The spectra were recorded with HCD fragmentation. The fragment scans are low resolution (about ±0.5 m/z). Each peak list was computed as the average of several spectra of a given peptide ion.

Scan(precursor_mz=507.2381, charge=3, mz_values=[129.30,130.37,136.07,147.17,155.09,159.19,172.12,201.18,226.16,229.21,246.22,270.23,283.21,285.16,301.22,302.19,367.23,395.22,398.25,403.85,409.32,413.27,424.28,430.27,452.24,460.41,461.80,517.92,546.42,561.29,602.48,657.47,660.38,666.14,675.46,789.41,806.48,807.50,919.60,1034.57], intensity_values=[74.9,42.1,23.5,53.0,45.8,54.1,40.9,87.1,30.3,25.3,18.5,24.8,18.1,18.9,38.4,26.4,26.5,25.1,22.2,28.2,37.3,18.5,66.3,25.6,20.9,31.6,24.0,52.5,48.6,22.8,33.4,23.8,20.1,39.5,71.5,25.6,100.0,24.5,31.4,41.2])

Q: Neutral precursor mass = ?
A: Evaluating 3 × (m/z − 1.00728) gives 1518.692 Da.

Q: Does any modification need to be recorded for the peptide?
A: None.

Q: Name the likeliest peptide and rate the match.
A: GNQWDLMEHYVK
Confidence: 0.99

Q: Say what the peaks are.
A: imm(Y) at 136.07 | y1 at 147.17 | b2-NH3 at 155.09 | imm(W) at 159.19 | b2 at 172.12 | y2-NH3 at 229.21 | y2 at 246.22 | b3-NH3 at 283.21 | y6++ at 403.85 | y3 at 409.32 | y7++ at 460.41 | y8++ at 517.92 | y4 at 546.42 | y5-H2O at 657.47 | y5 at 675.46 | y6-NH3 at 789.41 | y6 at 806.48 | y6 13C at 807.50 | y7 at 919.60 | y8 at 1034.57

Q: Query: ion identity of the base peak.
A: m/z: 806.48 | Ion: y6 | Description: the last 6 residues (MEHYVK), charge 1+

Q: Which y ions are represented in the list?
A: y1, y2, y3, y4, y5, y6, y7 and y8.